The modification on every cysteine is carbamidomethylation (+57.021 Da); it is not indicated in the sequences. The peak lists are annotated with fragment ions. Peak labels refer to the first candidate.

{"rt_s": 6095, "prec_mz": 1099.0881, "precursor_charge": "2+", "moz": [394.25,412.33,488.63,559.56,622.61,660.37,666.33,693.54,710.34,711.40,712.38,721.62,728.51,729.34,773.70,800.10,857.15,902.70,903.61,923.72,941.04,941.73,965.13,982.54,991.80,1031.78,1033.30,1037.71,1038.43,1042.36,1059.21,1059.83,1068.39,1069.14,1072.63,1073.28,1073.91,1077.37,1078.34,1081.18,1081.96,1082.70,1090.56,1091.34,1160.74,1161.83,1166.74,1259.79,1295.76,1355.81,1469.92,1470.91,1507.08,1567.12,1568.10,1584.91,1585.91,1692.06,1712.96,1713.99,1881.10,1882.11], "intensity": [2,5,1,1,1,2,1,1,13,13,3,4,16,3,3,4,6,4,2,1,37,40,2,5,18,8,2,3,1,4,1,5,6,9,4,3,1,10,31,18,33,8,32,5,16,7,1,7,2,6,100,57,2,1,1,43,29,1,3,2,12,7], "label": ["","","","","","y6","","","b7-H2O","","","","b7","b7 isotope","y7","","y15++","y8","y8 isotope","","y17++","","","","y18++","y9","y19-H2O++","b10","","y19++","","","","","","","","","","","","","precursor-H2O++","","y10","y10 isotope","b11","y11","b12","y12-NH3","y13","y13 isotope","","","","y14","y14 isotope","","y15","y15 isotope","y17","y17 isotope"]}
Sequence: NTTPAKDPLVEEELTALLSR
ID confidence: very high
Modified residues: none | Chemical formula: C95H161N25O34 | Matched intensity: 66% | Backbone bonds with an ion: 12 of 19 | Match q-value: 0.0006 | Protein: Essential for maintenance of the cell wall protein 1 (EMW1, P42842) | Neutral mass: 2196.162 Da | Residues the ladder does not order: P4-A5, P8-L9, T15-R20

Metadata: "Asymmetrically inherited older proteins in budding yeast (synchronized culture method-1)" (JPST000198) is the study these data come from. Sample organism: Saccharomyces cerevisiae. The study looks for older proteins that are asymmetrically kept by budding yeast mother cells during division. Cells were synchronized in G1 with alpha-factor mating pheromone, then grown through one cycle while newly made proteins were labelled with a stable isotope amino acid. Mother and daughter cells were then separated and analysed in three datasets, each split into fractions. Sample details: material: mother cells; treatment: alpha-factor synchronization; time: one cell cycle after G1 release; fraction: fraction 4. Enzyme: trypsin. Acquired on LTQ Orbitrap. Fragment masses are of low resolution, good to about 0.5 m/z.